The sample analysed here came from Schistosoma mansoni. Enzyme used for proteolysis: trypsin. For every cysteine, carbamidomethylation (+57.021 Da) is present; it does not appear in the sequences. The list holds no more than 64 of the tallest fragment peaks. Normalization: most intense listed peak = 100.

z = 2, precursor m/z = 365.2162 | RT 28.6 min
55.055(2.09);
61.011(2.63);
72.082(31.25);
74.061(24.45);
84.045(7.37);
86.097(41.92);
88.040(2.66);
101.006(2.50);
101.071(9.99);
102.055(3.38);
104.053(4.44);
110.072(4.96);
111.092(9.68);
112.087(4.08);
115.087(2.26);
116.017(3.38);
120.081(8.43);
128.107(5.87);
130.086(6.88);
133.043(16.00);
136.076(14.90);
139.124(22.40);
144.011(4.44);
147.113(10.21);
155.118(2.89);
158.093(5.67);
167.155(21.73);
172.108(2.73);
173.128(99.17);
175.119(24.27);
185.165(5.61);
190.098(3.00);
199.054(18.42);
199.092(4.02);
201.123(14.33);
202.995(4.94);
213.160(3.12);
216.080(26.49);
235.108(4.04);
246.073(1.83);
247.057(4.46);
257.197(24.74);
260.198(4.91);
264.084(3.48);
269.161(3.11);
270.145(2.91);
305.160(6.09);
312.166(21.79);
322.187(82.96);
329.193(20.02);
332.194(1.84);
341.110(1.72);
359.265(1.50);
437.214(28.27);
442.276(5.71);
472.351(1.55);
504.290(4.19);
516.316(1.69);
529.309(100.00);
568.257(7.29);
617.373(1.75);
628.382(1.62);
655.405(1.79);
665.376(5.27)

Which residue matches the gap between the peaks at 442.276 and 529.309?
It works out to 87.033, which fits serine (S) (residue mass 87.032).

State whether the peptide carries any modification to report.
None.

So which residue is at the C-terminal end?
Arginine, written R.

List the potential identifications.
TVSLPGR
Reliability: very strong

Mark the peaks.
ion	m/z
y1	175.119
y3	329.193
y4	442.276
y5	529.309
y6	628.382
b2	201.123
y1-NH3	158.093
y3-NH3	312.166
b3-H2O	270.145
a1	74.061
a2	173.128
immonium V	72.082
immonium L/I	86.097
immonium R-NH3	112.087

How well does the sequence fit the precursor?
Referenced to the computed m/z of 365.2163, the error is -0.3 ppm.

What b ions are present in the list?
b2.

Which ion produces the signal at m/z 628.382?
At m/z 628.382: y6, corresponding to the last 6 residues (VSLPGR), charge 1+.